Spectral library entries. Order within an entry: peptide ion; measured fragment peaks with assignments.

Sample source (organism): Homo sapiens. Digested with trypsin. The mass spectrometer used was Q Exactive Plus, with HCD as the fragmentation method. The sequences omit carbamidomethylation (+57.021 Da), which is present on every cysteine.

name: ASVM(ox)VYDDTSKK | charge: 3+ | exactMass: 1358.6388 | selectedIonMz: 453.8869
Peak m/z | abundance | annotation
101.071 | 13 | 
102.055 | 12 | 
106.050 | 6 | 
110.071 | 23 | 
113.071 | 11 | 
120.081 | 78 | 
129.102 | 100 | y1-H2O
130.086 | 24 | y1-NH3
131.081 | 25 | a2
136.075 | 65 | imm Y
143.118 | 6 | 
147.113 | 39 | y1
155.117 | 6 | 
159.076 | 33 | b2
159.113 | 30 | 
166.086 | 18 | 
167.092 | 6 | 
175.118 | 19 | 
187.107 | 12 | 
189.087 | 12 | 
216.134 | 7 | 
219.115 | 27 | 
221.102 | 13 | 
232.146 | 6 | y4(2+)
233.164 | 49 | 
240.133 | 14 | b3-H2O
247.110 | 29 | 
249.097 | 49 | 
258.144 | 5 | b3
261.158 | 21 | 
275.206 | 5 | y2
321.176 | 5 | 
333.176 | 14 | 
334.142 | 11 | int(SVM(ox))
344.126 | 11 | 
346.179 | 6 | int(VM(ox)V)
348.166 | 23 | 
362.240 | 6 | y3
389.214 | 6 | 
404.742 | 11 | 
428.702 | 5 | y7(2+)
437.235 | 5 | 
448.203 | 15 | precursor-NH3(3+)
463.284 | 17 | y4
478.235 | 14 | y8(2+)
519.757 | 21 | y9-CH4SO(2+)
551.758 | 31 | y9(2+)
561.287 | 23 | y5-NH3
569.288 | 16 | y10-CH4SO(2+)
576.277 | 6 | 
578.313 | 13 | y5
590.285 | 6 | 
601.285 | 5 | y10(2+)
628.306 | 5 | 
644.803 | 12 | y11(2+)
646.314 | 31 | 
647.306 | 6 | 
660.352 | 14 | 
693.342 | 28 | y6
732.356 | 6 | 
809.368 | 6 | 
856.402 | 52 | y7
955.471 | 24 | y8
956.455 | 6 | 
ID confidence: 0.99

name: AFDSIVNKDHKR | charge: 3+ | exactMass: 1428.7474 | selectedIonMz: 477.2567
Peak m/z | abundance | annotation
101.071 | 4 | 
102.055 | 9 | 
110.072 | 31 | imm H
115.087 | 3 | 
120.081 | 100 | imm F
129.102 | 49 | 
130.086 | 6 | 
136.076 | 9 | 
143.118 | 3 | 
147.112 | 13 | 
157.097 | 2 | 
169.098 | 3 | 
173.128 | 8 | int(SI-CO)
175.119 | 28 | y1
185.091 | 3 | 
185.165 | 3 | 
191.118 | 77 | a2
201.123 | 4 | int(SI)
202.082 | 8 | 
203.118 | 10 | 
212.104 | 3 | 
219.112 | 18 | b2
220.640 | 7 | y3(2+)
223.156 | 20 | 
234.145 | 11 | 
243.146 | 3 | int(NK)
251.121 | 11 | 
251.150 | 15 | 
263.102 | 7 | int(FD)
272.171 | 8 | 
298.140 | 8 | int(DSI-H2O)
303.213 | 3 | y2
316.152 | 3 | int(DSI)
334.143 | 4 | b3
349.159 | 2 | 
352.199 | 3 | 
388.230 | 3 | 
399.221 | 8 | y6(2+)
415.223 | 2 | 
440.270 | 10 | y3
448.756 | 9 | y7(2+)
482.216 | 3 | 
505.292 | 3 | y8(2+)
505.802 | 3 | 
540.298 | 3 | y9-NH3(2+)
548.818 | 21 | y9(2+)
555.301 | 7 | y4
597.327 | 3 | y10-H2O(2+)
597.820 | 12 | y10-NH3(2+)
606.329 | 38 | y10(2+)
607.823 | 4 | 
642.350 | 8 | 
674.375 | 10 | 
679.855 | 10 | y11(2+)
683.393 | 2 | y5
703.392 | 15 | 
711.287 | 12 | 
732.337 | 3 | 
797.435 | 15 | y6
805.419 | 3 | 
824.368 | 7 | 
857.442 | 9 | b8-H2O
858.435 | 3 | b8-NH3
896.504 | 12 | y7
ID confidence: 0.99

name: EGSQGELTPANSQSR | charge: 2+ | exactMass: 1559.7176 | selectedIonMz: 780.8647
Peak m/z | abundance | annotation
112.050 | 9 | 
152.056 | 3 | 
169.061 | 2 | b2-H2O
175.120 | 2 | y1
187.070 | 3 | b2
198.088 | 2 | int(SQ-H2O)
216.096 | 6 | int(SQ)
228.097 | 2 | 
255.107 | 6 | int(GSQ-H2O)
256.092 | 3 | b3-H2O
273.118 | 8 | int(GSQ)
298.101 | 2 | 
315.128 | 3 | int(QGE)
366.139 | 7 | 
367.125 | 2 | 
383.193 | 2 | 
384.152 | 9 | b4-H2O
402.159 | 3 | b4
424.144 | 3 | 
441.171 | 9 | b5-H2O
459.181 | 2 | b5
477.239 | 7 | y4
553.186 | 2 | 
570.214 | 11 | b6-H2O
591.279 | 4 | y5
662.318 | 2 | y6
683.297 | 4 | b7-H2O
731.404 | 4 | 
759.372 | 100 | y7
761.360 | 3 | 
784.347 | 6 | b8-H2O
860.418 | 40 | y8
973.503 | 33 | y9
1102.541 | 11 | y10
1159.573 | 25 | y11
ID confidence: 0.99

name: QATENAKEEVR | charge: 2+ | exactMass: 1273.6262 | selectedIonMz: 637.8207
Peak m/z | abundance | annotation
97.730 | 4 | 
101.071 | 3 | a1
102.055 | 7 | imm E
129.102 | 3 | 
154.097 | 3 | 
155.081 | 9 | 
172.108 | 13 | a2
175.118 | 12 | y1
182.092 | 8 | b2-H2O
183.076 | 4 | b2-NH3
200.102 | 10 | b2
226.083 | 2 | 
274.186 | 30 | y2
284.123 | 7 | b3-NH3
345.139 | 3 | int(TEN)
403.229 | 8 | y3
423.223 | 3 | y7(2+)
478.737 | 4 | y8-H2O(2+)
532.274 | 13 | y4
538.273 | 17 | y9(2+)
573.786 | 3 | y10(2+)
598.246 | 3 | b6-NH3
619.808 | 3 | 
620.310 | 15 | 
620.795 | 10 | 
628.816 | 56 | precursor-H2O(2+)
629.311 | 100 | precursor-NH3(2+)
660.364 | 14 | y5
731.410 | 13 | y6
731.739 | 4 | 
732.398 | 7 | 
845.455 | 15 | y7
846.442 | 4 | 
974.468 | 8 | 
984.417 | 3 | b9-NH3
1075.537 | 19 | y9
1076.525 | 8 | 
ID confidence: 0.99

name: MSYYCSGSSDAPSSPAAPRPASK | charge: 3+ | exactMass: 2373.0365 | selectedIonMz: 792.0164
Peak m/z | abundance | annotation
167.082 | 10 | 
169.096 | 12 | int(AP)
181.097 | 11 | 
191.085 | 15 | a2
219.080 | 35 | b2
223.107 | 12 | 
254.113 | 8 | 
299.139 | 48 | 
324.101 | 14 | int(YC)
327.131 | 12 | 
364.131 | 89 | b3-H2O
382.143 | 52 | b3
402.236 | 9 | y4
487.172 | 17 | 
505.189 | 10 | 
517.210 | 18 | 
583.325 | 10 | y12(2+)
644.320 | 14 | 
655.386 | 66 | y6
726.427 | 17 | y7
797.468 | 10 | y8
835.412 | 13 | y18(2+)
894.513 | 100 | y9
915.426 | 29 | y19(2+)
1165.634 | 86 | y12
1236.660 | 11 | y13
1237.666 | 12 | y13 iso1
ID confidence: 0.99